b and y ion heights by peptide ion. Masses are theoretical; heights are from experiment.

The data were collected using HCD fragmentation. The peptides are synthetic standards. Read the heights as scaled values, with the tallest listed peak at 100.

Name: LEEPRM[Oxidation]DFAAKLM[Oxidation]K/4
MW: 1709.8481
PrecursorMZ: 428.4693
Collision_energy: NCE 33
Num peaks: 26
147.113 34 y1
243.134 60 b2
268.167 11 y4^2
294.148 50 y2
303.686 21 y5^2
339.204 21 y6^2
372.177 5 b3
407.232 62 y3
412.739 37 y7^2
444.200 2 b7^2
447.234 23 y11^3
470.252 3 y8^2
490.248 6 y12^3
522.255 2 b13^3
535.327 33 y4
606.364 100 y5
621.820 5 y10^2
625.330 2 b5
652.819 2 b11^2
670.347 48 y11^2
677.401 42 y6
734.868 2 y12^2
799.389 2 y13^2
824.470 4 y7
887.393 2 b7
939.497 2 y8

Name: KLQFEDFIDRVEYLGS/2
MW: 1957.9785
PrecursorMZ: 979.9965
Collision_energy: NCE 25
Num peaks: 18
242.186 6 b2
276.155 3 y3
370.245 11 b3
439.219 6 y4
517.313 5 b4
646.356 6 b5
760.891 26 b12^2
761.383 36 b6
823.431 12 y7
842.422 64 b13^2
898.965 100 b14^2
908.451 3 b7
927.475 47 b15^2
938.458 9 y8
1051.542 6 y9
1136.562 8 b9
1198.610 12 y10
1313.637 5 y11

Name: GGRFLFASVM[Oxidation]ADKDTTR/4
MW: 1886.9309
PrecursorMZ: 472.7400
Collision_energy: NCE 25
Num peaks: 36
115.050 1 b2
175.119 2 y1
209.614 1 b4^2
266.156 9 b5^2
271.151 2 b3
276.167 1 y2
310.672 1 y5^2
318.483 1 y8^3
339.690 15 b6^2
351.506 4 y9^3
368.185 1 y6^2
375.208 9 b7^2
377.214 6 y3
380.517 8 y10^3
403.704 4 y7^2
404.196 11 y11^3
418.220 7 b4
418.724 2 b8^2
453.219 10 y12^3
477.221 33 y8^2
492.241 3 y4
526.756 24 y9^2
531.304 36 b5
538.264 16 b15^3
570.272 100 y10^2
591.970 1 y15^3
605.790 95 y11^2
610.977 1 y16^3
620.336 2 y5
678.372 14 b6
679.324 21 y12^2
735.363 1 y6
749.409 4 b7
806.400 3 y7
836.441 1 b8
953.436 2 y8

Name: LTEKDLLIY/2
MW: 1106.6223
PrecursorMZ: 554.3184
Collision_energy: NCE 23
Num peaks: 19
182.081 74 y1
215.139 9 b2
295.165 44 y2
344.182 1 b3
350.697 1 b6^2
407.239 10 b7^2
408.249 1 y3
447.253 1 y7^2
463.781 15 b8^2
472.277 1 b4
497.776 1 y8^2
521.333 1 y4
587.304 2 b5
700.388 8 b6
764.455 2 y6
813.472 100 b7
893.498 12 y7
926.556 57 b8
994.546 4 y8

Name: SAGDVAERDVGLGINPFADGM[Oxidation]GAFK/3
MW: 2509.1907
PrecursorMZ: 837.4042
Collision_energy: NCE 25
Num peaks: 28
147.113 12 y1
159.076 6 b2
216.098 8 b3
294.181 7 y2
331.125 10 b4
422.240 4 y4
430.193 4 b5
528.745 70 y10^2
529.249 46 b11^2
585.766 32 y11^2
614.302 38 b13^2
626.297 16 y6
670.844 10 b14^2
727.865 16 b15^2
741.324 22 y7
776.392 9 b16^2
786.374 5 b8
805.406 11 y16^2
812.361 29 y8
885.444 6 b18^2
901.401 9 b9
959.429 16 y9
1000.469 19 b10
1041.010 8 y20^2
1056.482 100 y10
1057.491 60 b11
1227.596 33 b13
1340.680 29 b14